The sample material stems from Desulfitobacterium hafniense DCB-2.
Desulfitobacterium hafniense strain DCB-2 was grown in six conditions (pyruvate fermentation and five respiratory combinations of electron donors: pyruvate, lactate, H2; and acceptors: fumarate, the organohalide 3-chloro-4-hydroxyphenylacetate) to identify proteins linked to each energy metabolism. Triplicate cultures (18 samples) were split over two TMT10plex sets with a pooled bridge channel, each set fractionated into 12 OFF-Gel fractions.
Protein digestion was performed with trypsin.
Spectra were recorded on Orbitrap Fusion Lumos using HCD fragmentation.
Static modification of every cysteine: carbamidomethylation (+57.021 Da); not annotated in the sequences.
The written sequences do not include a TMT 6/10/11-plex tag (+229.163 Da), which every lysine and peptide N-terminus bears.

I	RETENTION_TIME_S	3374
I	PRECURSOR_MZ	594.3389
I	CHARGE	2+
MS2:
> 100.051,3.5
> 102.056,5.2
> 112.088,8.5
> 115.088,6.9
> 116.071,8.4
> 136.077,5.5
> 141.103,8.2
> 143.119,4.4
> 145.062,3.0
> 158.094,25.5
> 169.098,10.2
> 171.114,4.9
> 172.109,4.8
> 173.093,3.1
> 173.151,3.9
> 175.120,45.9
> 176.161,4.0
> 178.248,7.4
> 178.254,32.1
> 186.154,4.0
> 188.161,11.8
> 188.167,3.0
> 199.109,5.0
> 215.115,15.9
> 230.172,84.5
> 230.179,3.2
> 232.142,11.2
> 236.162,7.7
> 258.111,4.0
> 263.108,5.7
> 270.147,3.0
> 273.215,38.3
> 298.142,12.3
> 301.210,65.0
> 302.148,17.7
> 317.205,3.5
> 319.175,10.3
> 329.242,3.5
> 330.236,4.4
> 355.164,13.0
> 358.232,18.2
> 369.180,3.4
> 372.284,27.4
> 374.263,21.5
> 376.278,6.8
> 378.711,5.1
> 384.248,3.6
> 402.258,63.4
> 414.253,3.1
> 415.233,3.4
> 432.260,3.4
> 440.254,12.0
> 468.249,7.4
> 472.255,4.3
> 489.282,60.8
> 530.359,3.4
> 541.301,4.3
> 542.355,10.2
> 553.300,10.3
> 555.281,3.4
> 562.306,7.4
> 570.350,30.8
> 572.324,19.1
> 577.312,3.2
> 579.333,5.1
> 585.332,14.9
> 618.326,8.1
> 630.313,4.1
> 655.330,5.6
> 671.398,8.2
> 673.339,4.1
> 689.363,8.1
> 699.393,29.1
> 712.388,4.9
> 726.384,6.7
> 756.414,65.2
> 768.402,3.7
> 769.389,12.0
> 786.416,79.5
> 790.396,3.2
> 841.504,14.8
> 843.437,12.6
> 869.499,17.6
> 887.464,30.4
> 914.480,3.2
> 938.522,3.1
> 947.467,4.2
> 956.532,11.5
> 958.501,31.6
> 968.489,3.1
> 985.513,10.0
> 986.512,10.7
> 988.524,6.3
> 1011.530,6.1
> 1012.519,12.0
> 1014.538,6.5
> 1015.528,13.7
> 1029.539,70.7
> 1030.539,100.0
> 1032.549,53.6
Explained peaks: y1 = 175.120, y2 = 232.142, y3 = 319.175, y4 = 432.260, y5 = 489.282, y6 = 618.326, y7 = 689.363, y8 = 786.416, y9 = 887.464, b1 = 301.210, b2 = 402.258, b4 = 570.350, b5 = 699.393, b6 = 756.414, b7 = 869.499, b8 = 956.532, y1-NH3 = 158.094, y2-NH3 = 215.115, y3-NH3 = 302.148, y4-H2O = 414.253, y4-NH3 = 415.233, y5-NH3 = 472.255, y8-H2O = 768.402, y8-NH3 = 769.389, b2-H2O = 384.248, b8-H2O = 938.522, a1 = 273.215, a2 = 374.263, a4 = 542.355, a5 = 671.398, a7 = 841.504, precursor-H2O 2+ = 585.332, int PA-CO = 141.103, int GL-CO = 143.119, int SG = 145.062, int PA = 169.098, int GL = 171.114, int TP = 199.109, int AEG = 258.111, int TPA = 270.147, int PAE = 298.142, int PAEG = 355.164, int PAEGL = 468.249, int PAEGLS = 555.281, immonium E = 102.056, immonium R-NH3 = 112.088, whole tag = 230.172
Likeliest peptide: ATPAEGLSGR - 99%
Formula: C47[13C]4H87N14[15N]O17 | Precursor error: +10.4 ppm | Matched intensity: 59% | Cleavages seen: 9 of 9 | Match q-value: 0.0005 | Protein match: Anaerobic ribonucleoside-triphosphate reductase (Dhaf_0351, B8G1P5) | Residues: 616-625 | Protein's organism: Desulfitobacterium hafniense